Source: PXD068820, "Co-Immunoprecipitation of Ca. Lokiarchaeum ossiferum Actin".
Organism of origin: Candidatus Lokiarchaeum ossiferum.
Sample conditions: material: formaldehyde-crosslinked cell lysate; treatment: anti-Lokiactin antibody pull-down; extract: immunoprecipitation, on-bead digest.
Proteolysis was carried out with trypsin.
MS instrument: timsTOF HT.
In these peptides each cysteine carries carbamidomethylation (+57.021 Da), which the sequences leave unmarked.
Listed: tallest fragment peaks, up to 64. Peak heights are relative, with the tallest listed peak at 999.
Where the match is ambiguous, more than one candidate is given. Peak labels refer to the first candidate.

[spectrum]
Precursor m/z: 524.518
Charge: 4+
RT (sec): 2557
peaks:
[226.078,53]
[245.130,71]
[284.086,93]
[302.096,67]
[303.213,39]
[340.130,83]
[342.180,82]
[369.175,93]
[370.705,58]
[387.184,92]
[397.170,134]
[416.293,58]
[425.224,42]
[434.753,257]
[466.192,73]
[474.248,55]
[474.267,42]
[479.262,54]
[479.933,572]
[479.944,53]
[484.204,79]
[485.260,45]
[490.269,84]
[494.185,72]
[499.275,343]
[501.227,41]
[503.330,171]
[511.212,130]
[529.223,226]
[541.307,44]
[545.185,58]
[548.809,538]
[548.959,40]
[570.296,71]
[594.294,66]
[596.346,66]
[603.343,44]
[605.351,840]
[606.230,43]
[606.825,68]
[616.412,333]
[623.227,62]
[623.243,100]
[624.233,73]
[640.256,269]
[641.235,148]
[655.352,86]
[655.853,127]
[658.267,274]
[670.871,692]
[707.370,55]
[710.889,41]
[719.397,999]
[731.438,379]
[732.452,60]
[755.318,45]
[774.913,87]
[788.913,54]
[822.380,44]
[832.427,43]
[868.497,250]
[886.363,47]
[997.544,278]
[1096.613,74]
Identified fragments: {"719.397": "y12++", "605.351": "y10++", "670.871": "y11++", "479.933": "y12+++", "548.809": "y9++", "731.438": "y6+", "499.275": "y8++", "616.412": "y5+", "997.544": "y8+", "658.267": "b6+", "640.256": "b6-H2O+", "434.753": "y7++", "868.497": "y7+", "529.223": "b5+", "503.330": "y4+", "641.235": "b6-NH3+", "397.170": "b4-H2O+", "511.212": "b5-H2O+", "284.086": "b3-H2O+", "774.913": "y13-H2O++", "490.269": "y8-H2O++", "1096.613": "y9+", "570.296": "int(PMLVE)", "245.130": "int(ML)", "302.096": "b3+", "596.346": "y10-H2O++", "416.293": "y3+", "479.262": "int(LVEH)", "886.363": "b8+", "755.318": "b7+", "832.427": "y14-NH3++", "710.889": "y12-NH3++", "501.227": "a5+", "303.213": "y2+"}
Rank 1: EGDLNEPMLVEHDLSIRK (almost certain)
Modified residues: none
Monoisotopic mass: 2094.0416 Da
Share of listed intensity explained: 80%
Bonds covered: 13 of 17
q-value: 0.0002
Protein match: 3-ketoacyl-CoA thiolase (NEF87_001314, A0ABY6HRC0)
Taxon: Candidatus Lokiarchaeum
Precursor neutral mass: 2094.043 Da
Order not fixed by the main ion series: E1-D3, L4-N5, R17-K18